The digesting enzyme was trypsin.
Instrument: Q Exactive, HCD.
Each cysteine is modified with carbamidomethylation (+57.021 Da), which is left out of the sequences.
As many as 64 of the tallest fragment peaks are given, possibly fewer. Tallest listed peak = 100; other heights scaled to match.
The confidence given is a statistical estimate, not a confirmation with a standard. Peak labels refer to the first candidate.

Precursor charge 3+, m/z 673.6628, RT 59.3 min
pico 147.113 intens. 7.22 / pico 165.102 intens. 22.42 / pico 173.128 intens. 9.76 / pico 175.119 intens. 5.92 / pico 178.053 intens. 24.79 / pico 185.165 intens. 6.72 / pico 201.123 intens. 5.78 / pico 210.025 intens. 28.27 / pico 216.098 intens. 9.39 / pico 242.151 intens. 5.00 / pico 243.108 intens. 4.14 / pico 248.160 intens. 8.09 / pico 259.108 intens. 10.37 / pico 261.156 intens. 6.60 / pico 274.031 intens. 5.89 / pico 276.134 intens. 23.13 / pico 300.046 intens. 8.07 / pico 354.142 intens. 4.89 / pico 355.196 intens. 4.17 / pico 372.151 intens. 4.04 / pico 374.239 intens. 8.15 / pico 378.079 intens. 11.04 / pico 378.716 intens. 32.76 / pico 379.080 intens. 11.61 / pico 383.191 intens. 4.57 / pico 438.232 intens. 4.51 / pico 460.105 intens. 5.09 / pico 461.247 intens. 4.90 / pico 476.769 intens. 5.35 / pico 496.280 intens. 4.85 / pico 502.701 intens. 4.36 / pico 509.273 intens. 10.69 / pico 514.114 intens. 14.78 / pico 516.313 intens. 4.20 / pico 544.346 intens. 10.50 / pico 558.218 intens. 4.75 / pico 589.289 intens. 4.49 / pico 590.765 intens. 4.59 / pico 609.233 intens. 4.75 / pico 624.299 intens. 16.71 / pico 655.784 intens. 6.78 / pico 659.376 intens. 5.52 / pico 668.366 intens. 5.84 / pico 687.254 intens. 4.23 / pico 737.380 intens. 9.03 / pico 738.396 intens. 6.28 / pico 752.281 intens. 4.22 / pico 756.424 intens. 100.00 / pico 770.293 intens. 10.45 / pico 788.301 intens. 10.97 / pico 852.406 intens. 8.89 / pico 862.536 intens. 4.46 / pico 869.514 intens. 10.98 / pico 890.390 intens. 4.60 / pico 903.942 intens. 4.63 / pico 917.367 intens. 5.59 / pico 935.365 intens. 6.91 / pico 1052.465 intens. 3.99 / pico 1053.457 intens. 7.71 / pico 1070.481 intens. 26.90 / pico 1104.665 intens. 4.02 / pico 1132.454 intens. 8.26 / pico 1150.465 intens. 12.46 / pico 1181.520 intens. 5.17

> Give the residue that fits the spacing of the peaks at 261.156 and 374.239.
Taking the difference yields 113.083, in agreement with leucine or isoleucine (L/I), residue mass 113.084.

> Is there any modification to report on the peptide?
The answer is no.

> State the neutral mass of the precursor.
Neutral mass: 2017.967 Da; formula: (m/z − 1.00728) × 3.

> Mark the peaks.
147.113 -> y1 | 261.156 -> y2 | 374.239 -> y3 | 544.346 -> y5 | 659.376 -> y6 | 756.424 -> y7 | 378.716 -> y7^2+ | 869.514 -> y8 | 372.151 -> b4 | 558.218 -> b6 | 687.254 -> b7 | 788.301 -> b8 | 935.365 -> b9 | 1150.465 -> b11 | 354.142 -> b4-H2O | 770.293 -> b8-H2O | 917.367 -> b9-H2O | 1132.454 -> b11-H2O | 216.098 -> a3 | 242.151 -> int(QI) | 243.108 -> int(GGQ) | 383.191 -> int(IPDG) | 496.280 -> int(PDGIL)

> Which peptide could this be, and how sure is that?
EGGQGEETFSQIPDGILNK
Estimated probability: 99%
Close rivals: -

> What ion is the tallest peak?
That's y7 at m/z 756.424, in other words the last 7 residues (PDGILNK), charge 1+.